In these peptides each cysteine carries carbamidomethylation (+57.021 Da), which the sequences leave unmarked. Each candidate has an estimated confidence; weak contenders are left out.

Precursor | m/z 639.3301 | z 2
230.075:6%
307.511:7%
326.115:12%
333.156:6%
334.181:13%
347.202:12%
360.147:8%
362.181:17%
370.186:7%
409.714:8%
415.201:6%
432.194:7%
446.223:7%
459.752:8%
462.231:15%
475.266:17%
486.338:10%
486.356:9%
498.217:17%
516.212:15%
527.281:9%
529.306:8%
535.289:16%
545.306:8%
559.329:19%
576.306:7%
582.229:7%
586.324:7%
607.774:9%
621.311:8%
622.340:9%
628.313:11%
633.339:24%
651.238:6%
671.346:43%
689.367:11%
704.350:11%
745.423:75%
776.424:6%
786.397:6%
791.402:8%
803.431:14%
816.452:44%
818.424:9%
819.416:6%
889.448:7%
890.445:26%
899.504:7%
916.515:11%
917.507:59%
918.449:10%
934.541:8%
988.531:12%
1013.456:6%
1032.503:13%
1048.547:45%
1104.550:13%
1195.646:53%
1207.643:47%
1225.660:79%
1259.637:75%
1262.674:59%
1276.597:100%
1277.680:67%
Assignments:
| m/z | ion |
|---|---|
| 347.20 | y3 |
| 462.23 | y4 |
| 745.42 | y7 |
| 816.45 | y8 |
| 917.51 | y9 |
| 1048.55 | y10 |
| 1032.50 | b10 |
| 899.50 | y9-H2O |
| 516.21 | b5-NH3 |
| 628.31 | b6-H2O |
| 333.16 | a3 |
Call: QTMTALGIDTAR (prob. 0.99)
Formula: C52H92N16O19S
Intensity explained: 24%
Bond coverage: 7 of 11
Precursor neutral mass: 1276.646 Da
Residues the ladder does not order: Q1-T2, L6-I8, A11-R12

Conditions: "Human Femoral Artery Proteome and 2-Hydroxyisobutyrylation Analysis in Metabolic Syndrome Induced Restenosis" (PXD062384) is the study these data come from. Species: Homo sapiens. Digestion enzyme: trypsin. Which instrument? timsTOF Pro. Charge deconvolution was applied to those fragments whose charge was readable.